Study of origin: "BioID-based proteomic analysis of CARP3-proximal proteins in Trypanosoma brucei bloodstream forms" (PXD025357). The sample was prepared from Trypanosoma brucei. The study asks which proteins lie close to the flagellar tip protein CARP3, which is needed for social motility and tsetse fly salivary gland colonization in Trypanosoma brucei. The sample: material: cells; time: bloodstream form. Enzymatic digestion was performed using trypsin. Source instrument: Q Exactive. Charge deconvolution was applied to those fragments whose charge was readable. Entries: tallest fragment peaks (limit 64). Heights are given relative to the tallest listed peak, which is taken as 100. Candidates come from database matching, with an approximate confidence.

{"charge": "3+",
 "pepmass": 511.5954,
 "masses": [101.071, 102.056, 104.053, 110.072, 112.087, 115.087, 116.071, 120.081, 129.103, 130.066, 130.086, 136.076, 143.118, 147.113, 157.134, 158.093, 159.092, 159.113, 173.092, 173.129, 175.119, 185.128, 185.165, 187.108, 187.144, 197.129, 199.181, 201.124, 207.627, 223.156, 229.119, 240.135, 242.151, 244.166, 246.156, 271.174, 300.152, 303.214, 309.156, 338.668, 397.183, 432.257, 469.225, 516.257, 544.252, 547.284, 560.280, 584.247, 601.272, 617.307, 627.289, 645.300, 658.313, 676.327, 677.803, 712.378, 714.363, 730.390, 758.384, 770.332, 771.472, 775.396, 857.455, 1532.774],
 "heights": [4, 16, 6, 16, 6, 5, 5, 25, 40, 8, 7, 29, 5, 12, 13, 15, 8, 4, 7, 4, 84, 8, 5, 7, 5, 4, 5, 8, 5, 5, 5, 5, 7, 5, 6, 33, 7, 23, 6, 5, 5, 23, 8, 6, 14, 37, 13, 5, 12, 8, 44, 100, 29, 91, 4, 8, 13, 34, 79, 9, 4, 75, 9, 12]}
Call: [Gln->pyro-Glu]-QREFTIVEDEKR [0.99]
Chemical formula: C66H105N19O23 | Calculated mass: 1531.7631 Da | Mass error: +0.8 ppm | Backbone bonds with an ion: 9 of 11 | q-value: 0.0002 | From protein: Eukaryotic translation initiation factor 3 subunit 7-like protein (Tb06.26G9.950, Q587A3) | Taxon: Trypanosoma brucei | Observed mass: 1531.764 Da | Order not shown by the fragments: Q1-E3
What each peak is: 645.300 (b(5)), 676.327 (y(5)), 175.119 (y(1)), 758.384 (b(6)), 775.396 (y(6)), 627.289 (b(5)-H2O), 547.284 (y(4)), 730.390 (a(6)), 658.313 (y(5)-H2O), 120.081 (immonium F), 432.257 (y(3)), 303.214 (y(2)), 102.056 (immonium E), 158.093 (y(1)-NH3), 544.252 (b(4)), 1532.774 (prec), 857.455 (b(7)), 617.307 (a(5)), 201.124 (int VE-CO), 112.087 (immonium R-NH3), 516.257 (a(4)), 338.668 (y(5)++), 397.183 (b(3)), 229.119 (int VE), 207.627 (y(3)-H2O++), 101.071 (immonium Q)